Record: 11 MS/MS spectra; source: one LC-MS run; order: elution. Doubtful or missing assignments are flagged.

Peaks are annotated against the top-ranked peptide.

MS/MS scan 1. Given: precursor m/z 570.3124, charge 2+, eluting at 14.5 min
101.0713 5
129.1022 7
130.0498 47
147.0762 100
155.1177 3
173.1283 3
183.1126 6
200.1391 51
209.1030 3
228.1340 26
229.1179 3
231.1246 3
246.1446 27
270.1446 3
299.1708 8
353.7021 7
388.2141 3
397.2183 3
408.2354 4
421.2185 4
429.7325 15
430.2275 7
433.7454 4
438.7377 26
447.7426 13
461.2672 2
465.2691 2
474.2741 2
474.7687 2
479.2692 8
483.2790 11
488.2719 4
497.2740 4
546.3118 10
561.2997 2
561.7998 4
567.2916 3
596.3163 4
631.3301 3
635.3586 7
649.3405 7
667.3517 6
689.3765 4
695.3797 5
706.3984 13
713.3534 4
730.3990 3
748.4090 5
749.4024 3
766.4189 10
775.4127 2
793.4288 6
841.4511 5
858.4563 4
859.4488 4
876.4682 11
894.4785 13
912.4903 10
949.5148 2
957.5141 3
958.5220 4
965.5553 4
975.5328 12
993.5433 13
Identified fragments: 147.0762 y1 +Q, 246.1446 y2 +V, 713.3534 y7, 841.4511 y8 +K, 912.4903 y9 +A, 228.1340 b2 +NL, 299.1708 b3 +A, 635.3586 b6 +KHA, 706.3984 b7 +A, 353.7021 b7(2+), 793.4288 b8 +S, 397.2183 b8(2+), 894.4785 b9 +T, 447.7426 b9(2+), 993.5433 b10 +V, 497.2740 b10(2+), 130.0498 y1-NH3, 229.1179 y2-NH3, 546.3118 b5-H2O, 689.3765 b7-NH3, 775.4127 b8-H2O, 388.2141 b8-H2O(2+), 876.4682 b9-H2O, 438.7377 b9-H2O(2+), 975.5328 b10-H2O, 488.2719 b10-H2O(2+), 200.1391 a2, 965.5553 a10, 561.7998 p-NH3(2+), 209.1030 internal HA, 408.2354 internal AKHA, 101.0713 imm Q
Peptide candidates: {"NLAKHAASTVQ": "99%"}

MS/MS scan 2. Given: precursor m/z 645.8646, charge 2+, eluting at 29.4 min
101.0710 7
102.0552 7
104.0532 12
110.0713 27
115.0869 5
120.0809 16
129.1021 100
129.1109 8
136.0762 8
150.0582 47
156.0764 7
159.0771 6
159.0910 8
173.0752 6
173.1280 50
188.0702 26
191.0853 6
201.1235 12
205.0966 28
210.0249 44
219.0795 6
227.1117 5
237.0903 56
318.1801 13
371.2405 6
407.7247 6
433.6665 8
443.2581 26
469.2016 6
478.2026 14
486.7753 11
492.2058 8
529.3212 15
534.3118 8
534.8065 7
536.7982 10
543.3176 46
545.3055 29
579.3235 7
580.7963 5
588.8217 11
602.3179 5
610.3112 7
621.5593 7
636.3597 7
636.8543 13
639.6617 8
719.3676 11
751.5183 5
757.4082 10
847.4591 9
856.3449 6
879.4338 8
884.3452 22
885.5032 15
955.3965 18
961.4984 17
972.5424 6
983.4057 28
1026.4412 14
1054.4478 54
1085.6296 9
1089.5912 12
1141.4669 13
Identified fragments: 205.0966 y1 +W, 318.1801 y2 +L, 719.3676 y6, 847.4591 y7 +K, 961.4984 y8 +N, 1089.5912 y9 +K, 545.3055 y9(2+), 201.1235 b2 +SI, 443.2581 b4 +KN, 972.5424 b9, 486.7753 b9(2+), 1085.6296 b10 +L, 543.3176 b10(2+), 536.7982 y9-NH3(2+), 534.3118 b10-H2O(2+), 534.8065 b10-NH3(2+), 173.1280 a2, 636.3597 p-H2O(2+), 636.8543 p-NH3(2+), 371.2405 internal KNK, 102.0552 imm E, 159.0910 imm W
Peptide candidates: {"SIKNKKGSELW isolated at M+1": "99%"}

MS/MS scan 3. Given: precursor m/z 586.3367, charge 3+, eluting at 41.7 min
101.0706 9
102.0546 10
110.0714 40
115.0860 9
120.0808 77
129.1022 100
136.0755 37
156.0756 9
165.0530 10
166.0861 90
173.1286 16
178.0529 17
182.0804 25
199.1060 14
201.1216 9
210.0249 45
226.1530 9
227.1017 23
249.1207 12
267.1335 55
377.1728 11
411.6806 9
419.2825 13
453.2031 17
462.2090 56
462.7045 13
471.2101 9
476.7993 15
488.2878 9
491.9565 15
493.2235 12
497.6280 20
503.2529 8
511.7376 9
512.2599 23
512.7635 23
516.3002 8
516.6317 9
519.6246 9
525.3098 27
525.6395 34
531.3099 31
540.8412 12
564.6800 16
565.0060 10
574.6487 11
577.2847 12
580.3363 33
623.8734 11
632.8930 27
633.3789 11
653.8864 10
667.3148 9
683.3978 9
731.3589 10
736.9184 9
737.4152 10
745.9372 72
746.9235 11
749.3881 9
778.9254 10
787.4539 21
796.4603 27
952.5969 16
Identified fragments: 166.0861 y1 +F, 267.1335 y2 +T, 493.2235 y4 +PE, 419.2825 b7(2+), 952.5969 b8 +D, 476.7993 b8(2+), 540.8412 b9(2+) +K, 632.8930 b11(2+) +PS, 745.9372 b13(2+) +PE, 796.4603 b14(2+) +T, 249.1207 y2-H2O, 623.8734 b11-H2O(2+), 736.9184 b13-H2O(2+), 737.4152 b13-NH3(2+), 787.4539 b14-H2O(2+), 580.3363 p-H2O(3+), 102.0546 imm E, 120.0808 imm F
Peptide candidates: {"KIRKPTLDKPSPETF": "90%"}

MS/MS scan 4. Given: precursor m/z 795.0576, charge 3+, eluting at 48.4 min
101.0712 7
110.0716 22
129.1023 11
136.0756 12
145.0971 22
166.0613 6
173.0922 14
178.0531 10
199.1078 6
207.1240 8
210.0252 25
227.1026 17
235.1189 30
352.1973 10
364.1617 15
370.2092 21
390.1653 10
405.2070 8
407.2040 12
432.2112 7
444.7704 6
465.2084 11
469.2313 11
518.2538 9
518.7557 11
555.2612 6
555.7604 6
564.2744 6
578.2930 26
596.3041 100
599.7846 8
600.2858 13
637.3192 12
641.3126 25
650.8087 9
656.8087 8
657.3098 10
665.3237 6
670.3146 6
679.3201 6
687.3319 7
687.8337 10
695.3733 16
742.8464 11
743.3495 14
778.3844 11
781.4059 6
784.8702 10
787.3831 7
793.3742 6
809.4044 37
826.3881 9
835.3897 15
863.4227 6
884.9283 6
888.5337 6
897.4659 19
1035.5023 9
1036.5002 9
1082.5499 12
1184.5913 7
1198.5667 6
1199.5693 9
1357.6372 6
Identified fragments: 370.2092 y3 +HTL, 596.3041 y5 +PE, 695.3733 y6 +V, 897.4659 y8 +TT, 1082.5499 y10 +GQ, 173.0922 b2 +TA, 407.2040 b4 +PH, 641.3126 b6 +PH, 809.4044 b8 +PA, 405.2070 b8(2+), 1035.5023 b10 +PE, 518.2538 b10(2+), 1198.5667 b11 +Y, 599.7846 b11(2+), 742.8464 b14(2+) +TGQ, 793.3742 b15(2+) +T, 352.1973 y3-H2O, 578.2930 y5-H2O, 665.3237 y12-NH3(2+), 835.3897 b16-NH3(2+), 145.0971 a2, 781.4059 a8, 199.1078 internal PE-CO, 207.1240 internal PH-CO, 227.1026 internal PE, 235.1189 internal PH, 364.1617 internal PEH, 390.1653 internal PEY, 465.2084 internal PEHT, 469.2313 internal PHPH, 637.3192 internal PHPHPA, 101.0712 imm Q, 110.0716 imm H, 136.0756 imm Y, 518.7557 b10(2+) iso1, 600.2858 b11(2+) iso1, 743.3495 b14(2+) iso1, 1036.5002 b10 iso1, 1199.5693 b11 iso1
Peptide candidates: {"TAPHPHPAPEYTGQTTVPEHTL isolated at M+2": "99%"}

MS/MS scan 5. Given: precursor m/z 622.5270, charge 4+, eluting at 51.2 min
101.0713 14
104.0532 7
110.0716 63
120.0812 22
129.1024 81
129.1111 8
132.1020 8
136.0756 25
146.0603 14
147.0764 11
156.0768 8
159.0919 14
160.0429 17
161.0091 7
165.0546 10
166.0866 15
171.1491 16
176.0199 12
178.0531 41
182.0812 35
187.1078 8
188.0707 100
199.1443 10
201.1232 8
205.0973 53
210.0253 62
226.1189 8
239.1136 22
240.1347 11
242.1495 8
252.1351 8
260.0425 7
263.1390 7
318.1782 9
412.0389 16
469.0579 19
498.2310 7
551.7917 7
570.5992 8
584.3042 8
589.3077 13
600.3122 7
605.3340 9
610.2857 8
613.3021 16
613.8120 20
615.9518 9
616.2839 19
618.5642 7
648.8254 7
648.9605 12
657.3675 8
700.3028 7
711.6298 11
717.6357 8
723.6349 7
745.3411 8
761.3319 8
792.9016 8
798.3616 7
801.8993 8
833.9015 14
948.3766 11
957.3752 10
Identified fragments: 205.0973 y1 +W, 318.1782 y2 +I, 239.1136 b2 +HT, 498.2310 b5 +STA, 700.3028 b7 +MA, 723.6349 b21(3+), 761.3319 b22(3+) +I, 948.3766 b19-NH3(2+), 101.0713 imm Q, 104.0532 imm M, 110.0716 imm H, 159.0919 imm W
Peptide candidates: {"HTSTAMAAQHGMDDDGTGQKQIW isolated at M+1": "60%", "something unlisted": "40%"}

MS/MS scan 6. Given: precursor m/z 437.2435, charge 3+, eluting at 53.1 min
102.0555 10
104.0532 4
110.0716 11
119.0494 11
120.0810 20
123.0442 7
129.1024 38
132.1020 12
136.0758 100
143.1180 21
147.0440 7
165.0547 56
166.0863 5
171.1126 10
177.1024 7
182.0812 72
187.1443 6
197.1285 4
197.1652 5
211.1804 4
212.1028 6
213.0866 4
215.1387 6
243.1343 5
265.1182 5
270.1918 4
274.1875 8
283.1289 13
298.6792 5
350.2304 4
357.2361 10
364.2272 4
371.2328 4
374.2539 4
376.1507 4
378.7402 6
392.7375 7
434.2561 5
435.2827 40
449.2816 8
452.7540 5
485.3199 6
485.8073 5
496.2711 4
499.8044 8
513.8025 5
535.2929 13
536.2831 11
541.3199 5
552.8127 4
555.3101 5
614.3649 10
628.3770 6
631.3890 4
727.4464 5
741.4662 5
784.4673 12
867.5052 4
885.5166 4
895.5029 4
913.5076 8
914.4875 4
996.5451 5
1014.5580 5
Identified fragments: 182.0812 y1 +Y, 283.1289 y2 +T, 270.1918 b2 +RL, 485.3199 b4 +SK, 614.3649 b5 +E, 727.4464 b6 +L, 364.2272 b6(2+), 784.4673 b7 +G, 392.7375 b7(2+), 449.2816 b8(2+) +I, 513.8025 b9(2+) +E, 265.1182 y2-H2O, 298.6792 b5-H2O(2+), 102.0555 imm E, 136.0758 imm Y
Peptide candidates: {"RLSKELGIETY isolated at M+1": "99%"}

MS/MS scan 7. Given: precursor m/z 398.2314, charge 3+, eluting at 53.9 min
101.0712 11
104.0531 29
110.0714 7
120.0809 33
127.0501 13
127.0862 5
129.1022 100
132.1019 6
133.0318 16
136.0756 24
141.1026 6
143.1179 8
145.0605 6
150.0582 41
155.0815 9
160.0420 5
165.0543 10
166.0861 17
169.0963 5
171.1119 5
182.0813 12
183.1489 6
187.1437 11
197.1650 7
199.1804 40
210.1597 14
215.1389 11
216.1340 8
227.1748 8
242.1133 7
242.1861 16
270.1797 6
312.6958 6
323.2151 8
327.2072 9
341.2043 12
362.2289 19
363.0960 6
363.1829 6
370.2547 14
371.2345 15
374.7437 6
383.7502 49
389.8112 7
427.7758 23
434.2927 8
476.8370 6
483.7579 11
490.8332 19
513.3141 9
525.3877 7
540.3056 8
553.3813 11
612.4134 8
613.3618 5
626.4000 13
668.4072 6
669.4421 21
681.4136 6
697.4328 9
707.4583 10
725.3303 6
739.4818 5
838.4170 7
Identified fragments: 150.0582 y1 +M, 725.3303 y6, 838.4170 y7 +L, 483.7579 y8(2+) +K, 540.3056 y9(2+) +I, 227.1748 b2 +LI, 513.3141 b9-H2O(2+), 199.1804 a2, 101.0712 imm Q, 104.0531 imm M
Peptide candidates: {"LIKLTSKQMM": "95%"}

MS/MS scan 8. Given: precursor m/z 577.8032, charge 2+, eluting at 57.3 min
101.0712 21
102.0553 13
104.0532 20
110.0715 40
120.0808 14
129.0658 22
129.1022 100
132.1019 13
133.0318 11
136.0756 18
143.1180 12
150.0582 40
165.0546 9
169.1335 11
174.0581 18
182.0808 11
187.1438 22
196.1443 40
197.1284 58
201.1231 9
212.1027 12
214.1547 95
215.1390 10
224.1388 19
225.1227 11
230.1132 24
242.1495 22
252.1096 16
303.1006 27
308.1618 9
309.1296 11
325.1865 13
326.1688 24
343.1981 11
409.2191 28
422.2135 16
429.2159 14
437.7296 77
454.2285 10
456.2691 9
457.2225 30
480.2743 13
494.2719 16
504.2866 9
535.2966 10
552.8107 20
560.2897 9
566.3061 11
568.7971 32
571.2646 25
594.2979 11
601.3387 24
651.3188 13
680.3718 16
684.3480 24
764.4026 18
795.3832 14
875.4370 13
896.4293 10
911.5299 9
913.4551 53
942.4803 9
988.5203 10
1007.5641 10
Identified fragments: 150.0582 y1 +M, 457.2225 y4 +HGL, 571.2646 y5 +N, 684.3480 y6 +I, 913.4551 y8 +TQ, 242.1495 b2 +QI, 343.1981 b3 +T, 795.3832 y7-NH3, 896.4293 y8-NH3, 224.1388 b2-H2O, 225.1227 b2-NH3, 325.1865 b3-H2O, 326.1688 b3-NH3, 454.2285 b4-NH3, 680.3718 b6-H2O, 409.2191 b7-H2O(2+), 875.4370 b8-NH3, 437.7296 b8-H2O(2+), 988.5203 b9-NH3, 494.2719 b9-H2O(2+), 101.0712 a1, 214.1547 a2, 568.7971 p-H2O(2+), 187.1438 internal IT-CO, 197.1284 internal IT-H2O, 212.1027 internal TQ-H2O, 215.1390 internal IT, 230.1132 internal TQ, 252.1096 internal NH, 309.1296 internal NHG, 422.2135 internal INHG, 104.0532 imm M, 110.0715 imm H
Peptide candidates: {"QITQINHGLM": "99%"}

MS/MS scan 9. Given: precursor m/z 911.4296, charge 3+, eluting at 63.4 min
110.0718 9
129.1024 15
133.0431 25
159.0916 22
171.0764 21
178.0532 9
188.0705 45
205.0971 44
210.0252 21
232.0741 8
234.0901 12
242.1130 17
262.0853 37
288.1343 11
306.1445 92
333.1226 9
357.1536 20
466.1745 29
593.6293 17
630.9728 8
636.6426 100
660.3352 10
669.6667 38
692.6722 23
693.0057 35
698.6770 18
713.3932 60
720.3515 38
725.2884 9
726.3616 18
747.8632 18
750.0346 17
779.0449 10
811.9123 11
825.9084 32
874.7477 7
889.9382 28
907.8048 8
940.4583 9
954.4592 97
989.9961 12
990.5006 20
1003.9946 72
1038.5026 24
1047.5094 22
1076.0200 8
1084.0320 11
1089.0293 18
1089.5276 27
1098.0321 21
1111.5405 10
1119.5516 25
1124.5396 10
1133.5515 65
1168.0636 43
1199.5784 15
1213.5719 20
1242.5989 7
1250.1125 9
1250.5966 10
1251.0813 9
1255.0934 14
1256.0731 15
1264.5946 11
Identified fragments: 205.0971 y1 +W, 306.1445 y2 +T, 466.1745 y3 +C(+57.02), 725.2884 y6 +STA, 713.3932 b6, 747.8632 b13(2+), 825.9084 b15(2+) +GV, 889.9382 b16(2+) +Q, 954.4592 b17(2+) +E, 1003.9946 b18(2+) +V, 1047.5094 b19(2+) +S, 1098.0321 b20(2+) +T, 1133.5515 b21(2+) +A, 1213.5719 b22(2+) +C(+57.02), 288.1343 y2-H2O, 1038.5026 b19-H2O(2+), 1089.0293 b20-H2O(2+), 1089.5276 b20-NH3(2+), 1124.5396 b21-H2O(2+), 1255.0934 b23-H2O(2+), 232.0741 internal AC(+57.02), 234.0901 internal C(+57.02)T-CO, 262.0853 internal C(+57.02)T, 333.1226 internal TAC(+57.02), 110.0718 imm H, 133.0431 imm C(cam), 159.0916 imm W
Peptide candidates: {"TRQLVDGC(+57.02)HRAAEGVQEVSTAC(+57.02)TW isolated at M+1": "90%"}

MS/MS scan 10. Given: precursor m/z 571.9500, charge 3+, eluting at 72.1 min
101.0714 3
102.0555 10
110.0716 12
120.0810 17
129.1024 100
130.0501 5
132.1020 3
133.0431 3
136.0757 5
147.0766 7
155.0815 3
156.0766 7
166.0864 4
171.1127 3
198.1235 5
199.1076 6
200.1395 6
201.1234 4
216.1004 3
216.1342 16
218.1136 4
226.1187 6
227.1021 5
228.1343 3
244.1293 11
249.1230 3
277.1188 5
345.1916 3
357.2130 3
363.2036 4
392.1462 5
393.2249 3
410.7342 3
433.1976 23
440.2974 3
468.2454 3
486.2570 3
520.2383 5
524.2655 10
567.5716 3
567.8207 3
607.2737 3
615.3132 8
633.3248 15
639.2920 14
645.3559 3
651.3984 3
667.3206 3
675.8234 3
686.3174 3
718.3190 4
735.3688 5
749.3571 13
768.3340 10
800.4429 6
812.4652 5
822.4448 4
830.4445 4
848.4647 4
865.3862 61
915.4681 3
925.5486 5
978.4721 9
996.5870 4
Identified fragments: 166.0864 y1 +F, 393.2249 y3 +AR, 524.2655 y4 +M, 639.2920 y5 +D, 768.3340 y6 +E, 865.3862 y7 +P, 433.1976 y7(2+), 978.4721 y8 +L, 675.8234 y11(2+) +EDK, 749.3571 y12(2+) +F, 216.1342 b2 +SK, 363.2036 b3 +F, 607.2737 b5 +ED, 735.3688 b6 +K, 198.1235 b2-H2O, 199.1076 b2-NH3, 345.1916 b3-H2O, 830.4445 b7-H2O, 227.1021 internal PE, 244.1293 internal DK, 249.1230 internal FE-CO, 277.1188 internal FE, 357.2130 internal DKL, 392.1462 internal FED, 486.2570 internal EDKL, 520.2383 internal KFED, 102.0555 imm E, 120.0810 imm F
Peptide candidates: {"SKFEDKLPEDMARF isolated at M+1": "99%"}

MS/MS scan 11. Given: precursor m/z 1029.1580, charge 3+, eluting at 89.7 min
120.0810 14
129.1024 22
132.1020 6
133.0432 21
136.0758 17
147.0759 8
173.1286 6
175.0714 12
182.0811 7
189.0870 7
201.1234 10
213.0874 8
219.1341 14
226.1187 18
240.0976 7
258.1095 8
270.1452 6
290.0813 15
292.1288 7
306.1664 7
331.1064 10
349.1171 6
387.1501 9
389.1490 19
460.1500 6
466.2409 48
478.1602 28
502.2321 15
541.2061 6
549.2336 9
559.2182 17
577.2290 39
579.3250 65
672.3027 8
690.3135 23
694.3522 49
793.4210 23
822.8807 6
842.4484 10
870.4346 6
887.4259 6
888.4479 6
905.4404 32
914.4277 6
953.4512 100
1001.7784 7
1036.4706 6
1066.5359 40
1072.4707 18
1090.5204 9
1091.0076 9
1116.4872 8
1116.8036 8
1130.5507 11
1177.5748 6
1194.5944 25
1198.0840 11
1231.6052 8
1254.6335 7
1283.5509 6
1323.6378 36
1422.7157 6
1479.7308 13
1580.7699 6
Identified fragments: 182.0811 y1 +Y, 466.2409 y3 +RQ, 579.3250 y4 +I, 694.3522 y5 +D, 793.4210 y6 +V, 953.4512 y7 +C(+57.02), 1066.5359 y8 +I, 1194.5944 y9 +Q, 1323.6378 y10 +E, 1422.7157 y11 +V, 1479.7308 y12 +G, 1580.7699 y13 +T, 1090.5204 y19(2+), 1198.0840 y21(2+) +KS, 1254.6335 y22(2+) +I, 189.0870 b2 +ST, 349.1171 b3 +C(+57.02), 478.1602 b4 +E, 577.2290 b5 +V, 690.3135 b6 +I, 905.4404 b8 +KS, 1130.5507 b10 +PQ, 1231.6052 b11 +T, 292.1288 y2-H2O, 1177.5748 y9-NH3, 331.1064 b3-H2O, 460.1500 b4-H2O, 559.2182 b5-H2O, 672.3027 b6-H2O, 887.4259 b8-H2O, 822.8807 b16-H2O(2+), 549.2336 a5, 226.1187 internal PQ, 240.0976 internal EQ-H2O, 258.1095 internal EQ, 290.0813 internal C(+57.02)E, 389.1490 internal C(+57.02)EV, 502.2321 internal C(+57.02)EVI, 133.0432 imm C(cam), 136.0758 imm Y
Peptide candidates: {"STC(+57.02)EVIKSPQTN(+0.98)GTTGVEQIC(+57.02)VDIRQY isolated at M+1": "90%"}

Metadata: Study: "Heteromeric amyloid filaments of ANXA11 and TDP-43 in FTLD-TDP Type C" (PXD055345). The material is from Homo sapiens. Experimental condition: material: prefrontal cortex, sarkosyl-insoluble filament extract; clinical group: FTLD-TDP type C; extract: sarkosyl-insoluble, chymotrypsin digest; fraction: 3. Proteins were digested with chymotrypsin. How were the spectra acquired? On Q Exactive Plus, using HCD.